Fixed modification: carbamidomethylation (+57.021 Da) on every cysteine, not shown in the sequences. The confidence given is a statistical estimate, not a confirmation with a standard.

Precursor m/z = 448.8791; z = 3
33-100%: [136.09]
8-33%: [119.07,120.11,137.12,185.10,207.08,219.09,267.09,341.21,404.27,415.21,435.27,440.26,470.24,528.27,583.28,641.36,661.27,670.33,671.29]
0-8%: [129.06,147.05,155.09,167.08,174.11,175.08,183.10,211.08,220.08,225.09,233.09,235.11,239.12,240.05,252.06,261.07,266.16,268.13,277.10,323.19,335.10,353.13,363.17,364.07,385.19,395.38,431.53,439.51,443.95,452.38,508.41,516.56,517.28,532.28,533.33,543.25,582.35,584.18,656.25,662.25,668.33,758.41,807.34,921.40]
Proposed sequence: YMENHSIEGVR[Label:13C(6)15N(4)]
ID confidence: secure
Also possible: none found
PTMs: a heavy SILAC label on R11 | Theoretical neutral mass: 1343.6168 Da | Explained intensity: 43% | Source protein: Pre-mRNA-processing factor 39 (PRPF39, Q86UA1) | Location: 396-406 | Species: Homo sapiens
Interpreted peaks:
136.09	imm Y
167.08	y1-H2O
185.10	y1
266.16	y2-H2O
267.09	a2
277.10	b2-H2O
323.19	y3-H2O
341.21	y3
404.27	y7²⁺
470.24	y4
583.28	y5
584.18	y5 13C
670.33	y6
671.29	y6 13C
807.34	y7
921.40	y8

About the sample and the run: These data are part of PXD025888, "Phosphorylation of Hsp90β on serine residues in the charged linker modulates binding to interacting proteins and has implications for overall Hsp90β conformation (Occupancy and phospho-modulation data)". Sample from Homo sapiens. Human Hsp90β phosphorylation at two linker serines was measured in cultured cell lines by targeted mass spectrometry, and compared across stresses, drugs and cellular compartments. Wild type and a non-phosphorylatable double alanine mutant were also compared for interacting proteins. What were the spectra measured on? Orbitrap Fusion. Fragment m/z values are accurate only to about 0.5.